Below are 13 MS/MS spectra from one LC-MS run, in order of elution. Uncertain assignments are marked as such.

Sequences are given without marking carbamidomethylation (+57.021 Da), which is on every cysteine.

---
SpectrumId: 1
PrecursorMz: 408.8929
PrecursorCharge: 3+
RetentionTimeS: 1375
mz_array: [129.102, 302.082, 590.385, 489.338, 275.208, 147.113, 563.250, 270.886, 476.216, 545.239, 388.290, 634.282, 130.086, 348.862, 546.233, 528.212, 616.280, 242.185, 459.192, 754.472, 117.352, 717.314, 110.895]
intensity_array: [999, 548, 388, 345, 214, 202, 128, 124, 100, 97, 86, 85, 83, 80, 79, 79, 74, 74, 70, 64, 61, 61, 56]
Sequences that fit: {"KMTDSATTLKK picked at isotope +1": "99%"}
Molecular formula: C51H94N14O18S
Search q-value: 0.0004
Order not fixed by the main ion series: K1-D4
Assigned peaks:
129.102,y1-H2O
130.086,y1-NH3
147.113,y1
242.185,internal LK
275.208,y2
388.290,y3
459.192,b4-NH3
476.216,b4
489.338,y4
545.239,b5-H2O
563.250,b5
590.385,y5
616.280,b6-H2O
634.282,b6
717.314,b7-H2O

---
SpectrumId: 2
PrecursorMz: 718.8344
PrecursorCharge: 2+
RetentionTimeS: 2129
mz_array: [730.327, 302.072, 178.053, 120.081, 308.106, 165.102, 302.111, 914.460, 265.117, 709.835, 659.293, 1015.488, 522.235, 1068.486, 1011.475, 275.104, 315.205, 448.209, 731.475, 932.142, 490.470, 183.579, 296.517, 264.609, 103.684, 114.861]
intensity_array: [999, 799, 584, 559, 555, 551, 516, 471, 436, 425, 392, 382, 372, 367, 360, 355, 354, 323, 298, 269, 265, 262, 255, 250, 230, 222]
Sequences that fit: {"EYGATAIAHGCTGK picked at isotope +1": "90%"}
Molecular formula: C60H94N18O21S
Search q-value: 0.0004
Order not fixed by the main ion series: E1-A4, A6-I7, G10-K14
Assigned peaks:
265.117,a2
275.104,b2-H2O
522.235,y5
659.293,y6
709.835,prec-NH3++
730.327,y7
914.460,y9
1015.488,y10

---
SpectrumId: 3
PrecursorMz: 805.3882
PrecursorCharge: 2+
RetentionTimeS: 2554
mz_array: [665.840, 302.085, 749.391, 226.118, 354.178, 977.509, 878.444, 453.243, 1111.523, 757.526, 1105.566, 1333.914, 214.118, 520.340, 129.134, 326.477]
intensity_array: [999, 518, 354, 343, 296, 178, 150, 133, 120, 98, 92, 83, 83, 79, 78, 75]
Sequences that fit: {"YDPQQVEPGRYEK picked at isotope +1": "90%"}
Molecular formula: C71H105N19O24
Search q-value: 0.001
Order not fixed by the main ion series: Y1-D2, P3-Q4, P8-K13
Assigned peaks:
226.118,internal PQ
354.178,internal PQQ
453.243,internal PQQV
665.840,y11++
749.391,y6
878.444,y7
977.509,y8
1105.566,y9

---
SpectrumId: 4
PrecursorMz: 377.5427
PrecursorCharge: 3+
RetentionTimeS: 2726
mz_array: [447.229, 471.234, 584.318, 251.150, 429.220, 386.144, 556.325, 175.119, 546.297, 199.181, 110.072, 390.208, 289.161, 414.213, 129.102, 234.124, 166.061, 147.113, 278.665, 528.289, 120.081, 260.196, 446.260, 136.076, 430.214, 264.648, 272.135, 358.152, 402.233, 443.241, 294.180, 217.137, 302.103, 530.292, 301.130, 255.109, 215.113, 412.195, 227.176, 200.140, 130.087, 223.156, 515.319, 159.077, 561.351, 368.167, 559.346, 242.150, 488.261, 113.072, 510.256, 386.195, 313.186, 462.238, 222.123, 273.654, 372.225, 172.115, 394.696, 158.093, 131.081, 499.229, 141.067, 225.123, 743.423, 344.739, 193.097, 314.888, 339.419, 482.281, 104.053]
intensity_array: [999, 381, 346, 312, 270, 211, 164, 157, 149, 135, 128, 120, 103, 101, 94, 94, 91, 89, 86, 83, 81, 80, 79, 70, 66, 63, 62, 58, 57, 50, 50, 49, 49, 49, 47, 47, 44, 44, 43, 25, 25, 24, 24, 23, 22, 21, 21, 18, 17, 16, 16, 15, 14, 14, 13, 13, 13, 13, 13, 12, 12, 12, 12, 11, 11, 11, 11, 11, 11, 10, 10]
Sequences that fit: {"IHYGIVGTNR picked at isotope +1": "99%"}
Molecular formula: C50H80N16O14
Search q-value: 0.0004
Order not fixed by the main ion series: I1-H2
Assigned peaks:
110.072,Imm-H
131.081,internal GT-CO
136.076,Imm-Y
141.067,internal GT-H2O
158.093,y1-NH3
159.077,internal GT
175.119,y1
215.113,y4-H2O++
223.156,a2
251.150,b2
264.648,y5-H2O++
272.135,y2-NH3
273.654,y5++
289.161,y2
301.130,internal HY
358.152,internal HYG
390.208,y3
414.213,b3
429.220,y4-H2O
443.241,a4
447.229,y4
471.234,b4
528.289,y5-H2O
546.297,y5
556.325,a5
584.318,b5

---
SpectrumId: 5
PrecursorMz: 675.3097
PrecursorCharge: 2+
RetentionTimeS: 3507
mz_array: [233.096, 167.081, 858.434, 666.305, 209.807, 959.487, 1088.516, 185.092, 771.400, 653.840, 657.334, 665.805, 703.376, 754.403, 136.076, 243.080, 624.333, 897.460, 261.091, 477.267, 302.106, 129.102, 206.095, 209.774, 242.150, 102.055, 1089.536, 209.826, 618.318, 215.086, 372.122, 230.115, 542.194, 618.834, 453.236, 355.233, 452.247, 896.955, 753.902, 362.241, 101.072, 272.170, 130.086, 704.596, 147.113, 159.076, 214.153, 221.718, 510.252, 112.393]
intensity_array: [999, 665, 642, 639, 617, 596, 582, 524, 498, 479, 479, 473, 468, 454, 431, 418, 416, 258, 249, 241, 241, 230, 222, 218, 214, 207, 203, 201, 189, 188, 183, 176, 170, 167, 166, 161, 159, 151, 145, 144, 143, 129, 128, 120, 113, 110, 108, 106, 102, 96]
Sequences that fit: {"EMETSFFDSKK picked at isotope +1": "99%"}
Molecular formula: C59H89N13O21S
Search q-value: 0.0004
Order not fixed by the main ion series: E1-M2, S9-K10
Assigned peaks:
102.055,a1
129.102,y1-H2O
130.086,y1-NH3
147.113,y1
233.096,a2
243.080,b2-H2O
261.091,b2
362.241,y3
372.122,b3-H2O
477.267,y4
624.333,y5
665.805,prec-H2O++
666.305,prec-NH3++
771.400,y6
858.434,y7
959.487,y8
1088.516,y9

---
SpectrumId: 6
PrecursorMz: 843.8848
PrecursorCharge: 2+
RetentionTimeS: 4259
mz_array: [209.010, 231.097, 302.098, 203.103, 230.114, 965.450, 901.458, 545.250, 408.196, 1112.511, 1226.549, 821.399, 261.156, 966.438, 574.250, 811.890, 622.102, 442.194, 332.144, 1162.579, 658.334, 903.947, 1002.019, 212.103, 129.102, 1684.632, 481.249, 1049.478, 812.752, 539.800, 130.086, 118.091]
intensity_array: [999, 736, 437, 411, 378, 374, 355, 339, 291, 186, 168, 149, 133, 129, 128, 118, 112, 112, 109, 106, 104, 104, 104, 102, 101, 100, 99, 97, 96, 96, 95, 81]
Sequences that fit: {"TETQNFGSYLHM(+15.99)GGK picked at isotope +1": "99%"}
Molecular formula: C72H108N20O25S
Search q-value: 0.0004
Order not fixed by the main ion series: T1-E2, G7-S8, G13-K15
Assigned peaks:
129.102,y1-H2O
130.086,y1-NH3
203.103,a2
212.103,internal TQ-H2O
230.114,internal TQ
231.097,b2
261.156,y3
332.144,b3
408.196,y4
442.194,b4-H2O
481.249,y5-CH4SO
545.250,y5
574.250,b5
658.334,y6
821.399,y7
901.458,y9-CH4SO
965.450,y9
1112.511,y10
1226.549,y11

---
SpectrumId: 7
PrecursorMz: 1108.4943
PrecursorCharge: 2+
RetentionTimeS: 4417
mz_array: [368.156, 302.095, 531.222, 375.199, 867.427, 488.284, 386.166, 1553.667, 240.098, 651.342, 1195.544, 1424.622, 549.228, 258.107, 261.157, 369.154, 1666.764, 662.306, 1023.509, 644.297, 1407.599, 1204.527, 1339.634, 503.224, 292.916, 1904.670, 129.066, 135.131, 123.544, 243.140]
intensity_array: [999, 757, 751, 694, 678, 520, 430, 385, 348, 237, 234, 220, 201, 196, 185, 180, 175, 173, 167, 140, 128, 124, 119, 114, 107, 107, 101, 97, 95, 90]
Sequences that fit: {"EQQYLENDGDGVSEYLNNK picked at isotope +1": "99%"}
Molecular formula: C93H139N25O38
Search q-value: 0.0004
Order not fixed by the main ion series: E1-Q2, N7-D8, G9-D10, G11-V12, S13-E14, N18-K19
Assigned peaks:
240.098,b2-H2O
258.107,b2
261.157,y2
368.156,b3-H2O
375.199,y3
386.166,b3
488.284,y4
531.222,b4-H2O
549.228,b4
644.297,b5-H2O
651.342,y5
662.306,b5
867.427,y7
1023.509,y9
1195.544,y11
1407.599,y13-NH3
1424.622,y13
1553.667,y14
1666.764,y15

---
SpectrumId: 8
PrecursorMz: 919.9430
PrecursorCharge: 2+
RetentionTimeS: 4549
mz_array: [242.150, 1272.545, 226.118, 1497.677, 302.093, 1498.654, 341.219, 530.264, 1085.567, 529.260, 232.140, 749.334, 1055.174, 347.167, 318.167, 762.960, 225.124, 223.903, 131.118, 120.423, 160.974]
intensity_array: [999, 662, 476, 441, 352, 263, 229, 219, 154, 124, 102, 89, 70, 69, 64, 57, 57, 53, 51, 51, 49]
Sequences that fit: {"LQVPQPTYFGSGTDDGR picked at isotope +1": "90%"}
Molecular formula: C80H120N22O28
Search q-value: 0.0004
Order not fixed by the main ion series: L1-Q2, P4-Q5, P6-D14, G16-R17
Assigned peaks:
225.124,b2-NH3
226.118,internal PQ
232.140,y2
242.150,b2
341.219,b3
347.167,y3
749.334,y14++
1272.545,y12
1497.677,y14

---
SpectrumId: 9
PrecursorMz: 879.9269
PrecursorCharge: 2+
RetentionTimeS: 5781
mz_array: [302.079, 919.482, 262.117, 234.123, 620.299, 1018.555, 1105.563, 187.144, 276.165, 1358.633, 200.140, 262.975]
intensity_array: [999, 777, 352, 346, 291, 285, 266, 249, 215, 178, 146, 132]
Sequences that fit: {"NFEDFSVSLVTQDTR picked at isotope +1": "90%"}
Molecular formula: C76H116N20O28
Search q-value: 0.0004
Order not fixed by the main ion series: N1-F2, E3-F5, S8-V10, T11-D13, T14-R15
Assigned peaks:
234.123,a2
262.117,b2
276.165,y2
620.299,y5
919.482,y8
1018.555,y9
1105.563,y10

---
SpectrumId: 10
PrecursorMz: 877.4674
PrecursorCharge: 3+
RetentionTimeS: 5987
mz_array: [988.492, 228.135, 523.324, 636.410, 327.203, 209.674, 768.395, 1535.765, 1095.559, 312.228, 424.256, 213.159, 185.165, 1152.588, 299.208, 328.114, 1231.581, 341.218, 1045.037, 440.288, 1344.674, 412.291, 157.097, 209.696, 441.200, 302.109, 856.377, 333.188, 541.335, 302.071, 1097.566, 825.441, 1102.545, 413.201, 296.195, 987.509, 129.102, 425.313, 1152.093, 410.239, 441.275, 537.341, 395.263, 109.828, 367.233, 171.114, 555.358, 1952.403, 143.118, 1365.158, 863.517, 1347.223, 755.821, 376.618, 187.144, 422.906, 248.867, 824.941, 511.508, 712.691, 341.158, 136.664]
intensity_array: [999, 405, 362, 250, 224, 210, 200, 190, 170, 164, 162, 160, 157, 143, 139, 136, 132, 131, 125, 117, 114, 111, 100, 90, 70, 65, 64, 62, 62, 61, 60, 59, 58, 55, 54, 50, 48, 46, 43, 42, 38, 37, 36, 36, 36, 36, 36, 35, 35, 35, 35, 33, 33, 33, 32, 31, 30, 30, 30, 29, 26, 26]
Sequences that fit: {"GVAVLTIPDDIPNQVLKGEYSSSAR picked at isotope +1": "90%"}
Molecular formula: C115H189N31O39
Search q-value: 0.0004
Order not fixed by the main ion series: G1-V2, P8-D10, P12-V15, L16-K17, G18-S22, S23-R25
Assigned peaks:
129.102,a2
143.118,internal VA-CO
157.097,b2
171.114,internal VA
185.165,internal VL-CO
213.159,internal VL
228.135,b3
299.208,a4
327.203,b4
328.114,internal PDD
333.188,y3
341.218,internal QVL
412.291,a5
440.288,b5
441.200,internal IPDD
523.324,b6-H2O
541.335,b6
636.410,b7-H2O
768.395,y14++
824.941,y15++
825.441,y15++ isotope
856.377,y8
988.492,y18++
1045.037,y19++
1095.559,y20++
1097.566,y10
1152.093,y21++
1152.588,y21++ isotope
1535.765,y14

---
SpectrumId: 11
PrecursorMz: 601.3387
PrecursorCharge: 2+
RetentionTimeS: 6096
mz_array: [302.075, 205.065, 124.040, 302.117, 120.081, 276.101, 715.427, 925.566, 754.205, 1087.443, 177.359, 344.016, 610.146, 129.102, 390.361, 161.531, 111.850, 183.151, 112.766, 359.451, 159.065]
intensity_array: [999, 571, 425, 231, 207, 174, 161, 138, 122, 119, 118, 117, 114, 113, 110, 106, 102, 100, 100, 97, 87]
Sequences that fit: {"GM(+15.99)APIIDNILK picked at isotope +1": "75%"}
Assigned peaks:
129.102,y1-H2O
205.065,b2
276.101,b3
715.427,y6
925.566,y8

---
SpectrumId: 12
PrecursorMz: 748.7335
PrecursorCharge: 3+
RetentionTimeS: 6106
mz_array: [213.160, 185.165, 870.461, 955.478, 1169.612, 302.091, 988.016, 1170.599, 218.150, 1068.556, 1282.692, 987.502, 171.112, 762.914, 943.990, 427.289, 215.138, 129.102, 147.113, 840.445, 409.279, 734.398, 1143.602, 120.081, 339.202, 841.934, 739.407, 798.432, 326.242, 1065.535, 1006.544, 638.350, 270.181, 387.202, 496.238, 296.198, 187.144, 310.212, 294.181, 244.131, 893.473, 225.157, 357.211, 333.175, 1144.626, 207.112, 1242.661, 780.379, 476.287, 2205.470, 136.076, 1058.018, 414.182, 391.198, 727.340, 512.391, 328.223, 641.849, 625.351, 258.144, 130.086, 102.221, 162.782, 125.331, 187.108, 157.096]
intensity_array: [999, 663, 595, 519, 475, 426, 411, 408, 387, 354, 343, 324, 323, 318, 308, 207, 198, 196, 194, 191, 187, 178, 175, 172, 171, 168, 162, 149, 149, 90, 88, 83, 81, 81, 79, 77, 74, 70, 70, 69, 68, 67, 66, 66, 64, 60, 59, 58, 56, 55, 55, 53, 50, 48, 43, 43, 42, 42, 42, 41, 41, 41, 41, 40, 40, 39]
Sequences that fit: {"IGVSFGSAGPGAVHLLNGLYDAK picked at isotope +1": "99%"}
Molecular formula: C102H159N27O30
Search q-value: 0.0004
Order not fixed by the main ion series: P10-A12, N17-L19
Assigned peaks:
120.081,Imm-F
129.102,y1-H2O
130.086,y1-NH3
136.076,Imm-Y
147.113,y1
171.112,b2
218.150,y2
270.181,b3
333.175,y3
339.202,b4-H2O
357.211,b4
391.198,internal GVSF
496.238,y4
734.398,y14++
762.914,y15++
780.379,y7
798.432,y16++
841.934,y17++
870.461,y18++
893.473,y8
943.990,y19++
987.502,y20++
1006.544,y9
1065.535,y22++
1143.602,y10
1242.661,y11

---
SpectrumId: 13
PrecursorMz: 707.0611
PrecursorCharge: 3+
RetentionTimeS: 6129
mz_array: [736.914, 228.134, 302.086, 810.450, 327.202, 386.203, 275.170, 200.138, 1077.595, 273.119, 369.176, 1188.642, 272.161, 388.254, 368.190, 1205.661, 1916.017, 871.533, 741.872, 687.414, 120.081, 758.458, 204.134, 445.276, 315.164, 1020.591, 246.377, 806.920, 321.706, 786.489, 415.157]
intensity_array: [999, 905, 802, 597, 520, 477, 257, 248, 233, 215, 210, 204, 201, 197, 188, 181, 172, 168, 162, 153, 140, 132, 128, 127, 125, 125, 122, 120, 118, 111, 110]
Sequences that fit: {"INSAIFPGIQGGPLEHVIAGK picked at isotope +1": "98%"}
Molecular formula: C97H156N26O27
Order not fixed by the main ion series: I1-N2, P7-I9, G12-V17, G20-K21
Assigned peaks:
120.081,Imm-F
200.138,a2
204.134,y2
228.134,b2
272.161,internal SAI
273.119,internal NSA
275.170,y3
315.164,b3
368.190,b4-H2O
369.176,b4-NH3
386.203,b4
388.254,y4
736.914,y15++
810.450,y16++
1020.591,y10
1077.595,y11
1188.642,y12-NH3
1205.661,y12

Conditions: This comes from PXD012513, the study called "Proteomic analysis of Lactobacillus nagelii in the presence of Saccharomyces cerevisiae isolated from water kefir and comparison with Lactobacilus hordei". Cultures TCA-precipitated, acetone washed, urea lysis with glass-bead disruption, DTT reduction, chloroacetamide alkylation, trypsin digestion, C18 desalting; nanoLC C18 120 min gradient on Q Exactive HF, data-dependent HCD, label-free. Recorded for this sample: organism: Liquorilactobacillus hordei; strain: TMW 1.1822; material: whole culture cells; treatment: none (single culture); time: 10 hour; medium: water kefir medium. The digesting enzyme was trypsin. Precursors were fragmented using HCD; instrument: Q Exactive HF.